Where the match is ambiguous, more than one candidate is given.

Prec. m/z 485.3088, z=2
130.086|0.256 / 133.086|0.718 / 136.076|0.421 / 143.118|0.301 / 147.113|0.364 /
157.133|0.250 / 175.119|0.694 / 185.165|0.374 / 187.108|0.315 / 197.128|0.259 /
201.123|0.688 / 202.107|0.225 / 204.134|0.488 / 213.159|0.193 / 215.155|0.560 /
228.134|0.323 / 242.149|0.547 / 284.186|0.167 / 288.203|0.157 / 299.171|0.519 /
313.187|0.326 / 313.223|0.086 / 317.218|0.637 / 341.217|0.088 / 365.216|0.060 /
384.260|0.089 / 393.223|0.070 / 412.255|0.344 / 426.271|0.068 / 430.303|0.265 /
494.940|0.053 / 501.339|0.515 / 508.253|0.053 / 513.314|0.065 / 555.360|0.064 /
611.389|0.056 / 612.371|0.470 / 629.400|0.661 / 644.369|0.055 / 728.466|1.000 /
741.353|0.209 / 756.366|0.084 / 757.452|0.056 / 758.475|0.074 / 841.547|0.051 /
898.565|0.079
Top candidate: AGIVQAIIGK
Assignment confidence: confident
Competing matches: -
Modified residues: none
Chemical formula: C44H80N12O12
Theoretical neutral mass: 968.6019 Da
Precursor error: +1.2 ppm
Bond coverage: 9 of 9
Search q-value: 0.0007
Residues whose order the peaks leave open: none
Fragment ions: 130.086 is y1-17; 147.113 is y1; 185.165 is internal IV-28; 187.108 is y2-17; 204.134 is y2; 213.159 is internal IV; 228.134 is internal VQ; 242.149 is b3; 299.171 is internal VQA; 313.187 is internal QAI; 313.223 is a4; 317.218 is y3; 341.217 is b4; 412.255 is internal IVQA; 426.271 is internal QAII; 430.303 is y4; 501.339 is y5; 612.371 is y6-17; 629.400 is y6; 728.466 is y7; 841.547 is y8; 898.565 is y9

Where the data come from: Proteins were cut into peptides with trypsin. The data come from Q Exactive.